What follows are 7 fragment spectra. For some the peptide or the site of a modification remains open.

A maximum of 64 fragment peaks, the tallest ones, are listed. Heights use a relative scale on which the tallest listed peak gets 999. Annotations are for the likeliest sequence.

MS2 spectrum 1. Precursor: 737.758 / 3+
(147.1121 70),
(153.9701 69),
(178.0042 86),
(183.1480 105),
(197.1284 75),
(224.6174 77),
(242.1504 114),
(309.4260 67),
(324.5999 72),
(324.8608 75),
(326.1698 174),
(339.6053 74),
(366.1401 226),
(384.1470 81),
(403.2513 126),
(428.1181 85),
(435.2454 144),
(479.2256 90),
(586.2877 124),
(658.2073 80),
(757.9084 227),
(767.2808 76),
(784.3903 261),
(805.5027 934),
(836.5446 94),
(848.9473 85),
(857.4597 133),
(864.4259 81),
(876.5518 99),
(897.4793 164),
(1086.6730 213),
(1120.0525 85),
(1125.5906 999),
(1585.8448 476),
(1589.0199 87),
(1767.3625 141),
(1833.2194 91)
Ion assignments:
- y7, 805.5027
- y7++, 403.2513
- y8 +A, 876.5518
- y10 +PI, 1086.6730
- b7, 784.3903
- b8 +L, 897.4793
- b10 +LD, 1125.5906
- b15-NH3, 1585.8448
- int(PV), 197.1284
- int(LDP), 326.1698
Hits:
#1 NAIRVDN(deam)LLDPIAPVHAILR 45%
#2 N(deam)AIRVDNLLDPIAPVHAILR 40%
#3 other 15%
Same sequence; the site is what is uncertain.
Protein's organism: Caenorhabditis elegans

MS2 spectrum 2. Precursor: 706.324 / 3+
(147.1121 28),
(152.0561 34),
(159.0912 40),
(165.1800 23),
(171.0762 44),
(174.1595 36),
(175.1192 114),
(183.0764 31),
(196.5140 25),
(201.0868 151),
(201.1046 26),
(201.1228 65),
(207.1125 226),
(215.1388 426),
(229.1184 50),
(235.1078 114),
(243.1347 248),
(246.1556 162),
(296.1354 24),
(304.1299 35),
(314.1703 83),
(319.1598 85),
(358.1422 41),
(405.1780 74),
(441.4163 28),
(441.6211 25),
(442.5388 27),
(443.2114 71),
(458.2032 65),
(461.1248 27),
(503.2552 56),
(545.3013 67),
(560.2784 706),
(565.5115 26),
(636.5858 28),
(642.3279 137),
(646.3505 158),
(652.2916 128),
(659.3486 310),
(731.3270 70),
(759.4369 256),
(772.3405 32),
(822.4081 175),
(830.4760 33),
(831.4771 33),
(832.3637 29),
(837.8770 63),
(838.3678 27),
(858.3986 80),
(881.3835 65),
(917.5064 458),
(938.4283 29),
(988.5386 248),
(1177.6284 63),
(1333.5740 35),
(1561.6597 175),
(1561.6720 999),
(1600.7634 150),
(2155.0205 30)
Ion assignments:
- y1 +K, 147.1121
- y3 +GD, 319.1598
- y7, 731.3270
- y12, 1333.5740
- y14 +PM, 1561.6720
- y15++ +I, 837.8770
- b2 +IE, 243.1347
- b3 +A, 314.1703
- b4 +E, 443.2114
- y14-H2O++, 772.3405
- a2, 215.1388
- int(PME), 358.1422
Hits:
#1 IEAEIPMETDEKPAEDGDK 90%
Matched intensity: 31%
Backbone bonds with an ion: 8 of 18
Protein's organism: Caenorhabditis elegans
Stretches of unproven order: I1-E2, P6-M7, E8-K12, P13-D16, G17-D18

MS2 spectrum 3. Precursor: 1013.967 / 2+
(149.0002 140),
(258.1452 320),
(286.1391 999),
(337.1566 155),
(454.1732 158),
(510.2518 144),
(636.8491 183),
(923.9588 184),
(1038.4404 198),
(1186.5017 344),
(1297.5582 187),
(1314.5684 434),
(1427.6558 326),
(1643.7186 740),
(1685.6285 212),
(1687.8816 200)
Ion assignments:
- y9, 1038.4404
- b3 +N(deam)GL, 286.1391
- a3, 258.1452
Hits:
#1 N(deam)GLVSEIQFSSEDAEWSK 45%
#2 NGLVSEIQ(deam)FSSEDAEWSK 10%
#3 other 45%
Same sequence; the site is what is uncertain.

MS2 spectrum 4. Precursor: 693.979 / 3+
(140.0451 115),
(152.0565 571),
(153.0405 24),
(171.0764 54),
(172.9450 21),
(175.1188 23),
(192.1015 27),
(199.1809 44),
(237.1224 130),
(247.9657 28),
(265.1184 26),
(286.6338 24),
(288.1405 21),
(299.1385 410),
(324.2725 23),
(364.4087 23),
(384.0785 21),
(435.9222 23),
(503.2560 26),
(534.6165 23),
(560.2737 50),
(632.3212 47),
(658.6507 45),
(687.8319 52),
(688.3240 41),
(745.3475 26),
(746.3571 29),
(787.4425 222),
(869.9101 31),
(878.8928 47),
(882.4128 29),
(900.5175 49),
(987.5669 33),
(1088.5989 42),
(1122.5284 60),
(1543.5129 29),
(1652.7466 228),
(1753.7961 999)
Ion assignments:
- y1 +R, 175.1188
- y5, 632.3212
- y11++, 687.8319
- y12++ +D, 745.3475
- y13 +Y, 1652.7466
- y14 +T, 1753.7961
- a2, 299.1385
- int(YT-CO), 237.1224
- int(YT), 265.1184
Hits:
#1 YYTYDNTH(cam)YAVISC(cam)PR 35%
#2 other 65%

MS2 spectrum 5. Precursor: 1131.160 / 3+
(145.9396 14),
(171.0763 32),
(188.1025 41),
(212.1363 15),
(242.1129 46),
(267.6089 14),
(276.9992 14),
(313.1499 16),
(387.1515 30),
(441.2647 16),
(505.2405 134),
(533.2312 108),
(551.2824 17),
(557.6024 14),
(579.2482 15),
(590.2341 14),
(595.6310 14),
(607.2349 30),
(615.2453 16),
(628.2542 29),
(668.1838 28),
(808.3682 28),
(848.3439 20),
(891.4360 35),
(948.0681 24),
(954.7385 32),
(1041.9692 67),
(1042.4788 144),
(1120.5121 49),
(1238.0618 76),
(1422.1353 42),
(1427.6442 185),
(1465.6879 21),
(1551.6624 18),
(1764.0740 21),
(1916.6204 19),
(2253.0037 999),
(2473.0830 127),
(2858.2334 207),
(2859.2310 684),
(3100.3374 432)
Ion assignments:
- y9, 891.4360
- y12 +GGD, 1120.5121
- y15 +P(ox)GH, 1427.6442
- y22++, 1041.9692
- y24 +P(ox)G, 2253.0037
- y26 +GY, 2473.0830
- y30, 2859.2310
- y33 +P(ox)GA, 3100.3374
- b6, 533.2312
- a6, 505.2405
- int(P(ox)G), 171.0763
- int(P(ox)GA), 242.1129
- int(P(ox)GTD), 387.1515
- int(P(ox)GPP(ox)GL), 551.2824
- int(P(ox)GTDGY), 607.2349
- y22++ isotope, 1042.4788
Hits:
#1 AGYP(ox)GAP(ox)GTDGYP(ox)GPP(ox)GLSGMP(ox)GHGGDQGFQGAAGR 30%
#2 AGYP(ox)GAP(ox)GTDGYP(ox)GPPGLSGM(ox)P(ox)GHGGDQGFQGAAGR 5%
#3 other 65%
Same sequence; the site is what is uncertain.

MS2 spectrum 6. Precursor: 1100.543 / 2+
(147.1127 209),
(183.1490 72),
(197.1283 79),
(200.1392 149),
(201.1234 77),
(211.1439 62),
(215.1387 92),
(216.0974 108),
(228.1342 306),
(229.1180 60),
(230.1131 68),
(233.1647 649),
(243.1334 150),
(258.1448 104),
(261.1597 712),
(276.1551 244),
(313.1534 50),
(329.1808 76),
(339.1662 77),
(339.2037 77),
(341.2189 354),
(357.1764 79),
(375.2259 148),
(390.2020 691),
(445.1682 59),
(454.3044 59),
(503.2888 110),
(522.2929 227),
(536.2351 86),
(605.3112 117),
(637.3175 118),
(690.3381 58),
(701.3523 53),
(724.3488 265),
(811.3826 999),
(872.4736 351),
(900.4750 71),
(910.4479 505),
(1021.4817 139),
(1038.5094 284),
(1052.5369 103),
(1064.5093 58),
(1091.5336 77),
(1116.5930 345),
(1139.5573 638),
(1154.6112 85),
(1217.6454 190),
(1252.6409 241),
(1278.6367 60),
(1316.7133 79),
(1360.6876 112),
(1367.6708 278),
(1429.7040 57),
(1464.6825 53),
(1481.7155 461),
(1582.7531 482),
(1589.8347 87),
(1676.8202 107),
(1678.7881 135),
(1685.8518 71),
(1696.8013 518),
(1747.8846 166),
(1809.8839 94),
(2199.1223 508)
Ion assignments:
- y1 +K, 147.1127
- y2 +E, 276.1551
- y3 +V, 375.2259
- y4 +F, 522.2929
- y5 +D, 637.3175
- y6 +S, 724.3488
- y7 +S, 811.3826
- y8 +V, 910.4479
- y9 +Q, 1038.5094
- y10 +T, 1139.5573
- y11 +L, 1252.6409
- y12 +D, 1367.6708
- y13 +N, 1481.7155
- y14 +T, 1582.7531
- y15 +N, 1696.8013
- y16 +L, 1809.8839
- b2 +FL, 261.1597
- b3 +E, 390.2020
- b4 +L, 503.2888
- y2-H2O, 258.1448
- y9-NH3, 1021.4817
- y13-NH3, 1464.6825
- y15-H2O, 1678.7881
- b6-NH3, 701.3523
- a2, 233.1647
- precursor-NH3++, 1091.5336
- int(LT-H2O), 197.1283
- int(LN-CO), 200.1392
- int(DL-CO), 201.1234
- int(LT), 215.1387
- int(NT), 216.0974
- int(LN), 228.1342
- int(DL), 229.1180
- int(TQ), 230.1131
- int(LE), 243.1334
- int(LNT), 329.1808
- int(ELN-H2O), 339.1662
- int(ELN), 357.1764
- int(NTND), 445.1682
Hits:
#1 FLELNTNDLTQVSSDFVEK selected as M+1 99%
Matched intensity: 74%
Backbone bonds with an ion: 17 of 18
Protein's organism: Caenorhabditis elegans
Stretches of unproven order: F1-L2

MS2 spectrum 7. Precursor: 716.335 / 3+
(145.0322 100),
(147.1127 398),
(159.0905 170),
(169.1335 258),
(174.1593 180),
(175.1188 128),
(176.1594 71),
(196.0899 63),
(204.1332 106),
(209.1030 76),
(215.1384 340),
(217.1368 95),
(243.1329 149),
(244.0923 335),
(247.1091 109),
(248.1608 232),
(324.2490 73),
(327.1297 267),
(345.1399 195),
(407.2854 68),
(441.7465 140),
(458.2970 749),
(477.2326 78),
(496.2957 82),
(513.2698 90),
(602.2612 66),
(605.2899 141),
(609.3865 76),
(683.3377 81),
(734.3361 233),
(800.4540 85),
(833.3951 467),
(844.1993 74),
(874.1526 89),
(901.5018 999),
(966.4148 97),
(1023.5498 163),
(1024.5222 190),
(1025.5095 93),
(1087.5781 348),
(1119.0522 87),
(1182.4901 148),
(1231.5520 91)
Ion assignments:
- y1 +K, 147.1127
- y2 +G, 204.1332
- y5 +SAD, 477.2326
- y6 +Q, 605.2899
- y7 +E, 734.3361
- y8 +V, 833.3951
- b2 +AH, 209.1030
- b9, 966.4148
- b11-H2O, 1182.4901
- int(ADG), 244.0923
- int(EQS-H2O), 327.1297
- int(EQS), 345.1399
Hits:
#1 AHPSELDTDFSIVEQSADGK selected as M+1 90%
Matched intensity: 31%
Backbone bonds with an ion: 8 of 19
Protein's organism: Caenorhabditis elegans
Stretches of unproven order: A1-H2, P3-D9, F10-I12, S16-D18

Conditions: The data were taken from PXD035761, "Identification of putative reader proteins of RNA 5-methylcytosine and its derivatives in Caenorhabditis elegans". The sample derives from Caenorhabditis elegans. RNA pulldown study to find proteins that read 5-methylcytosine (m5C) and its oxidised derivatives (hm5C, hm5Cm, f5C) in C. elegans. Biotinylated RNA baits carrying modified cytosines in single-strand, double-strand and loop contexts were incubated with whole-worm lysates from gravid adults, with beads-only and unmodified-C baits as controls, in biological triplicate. Protein digestion was performed with trypsin. The peptides were measured on Q Exactive. Fragment peaks have been charge-reduced to 1+ wherever their charge could be determined.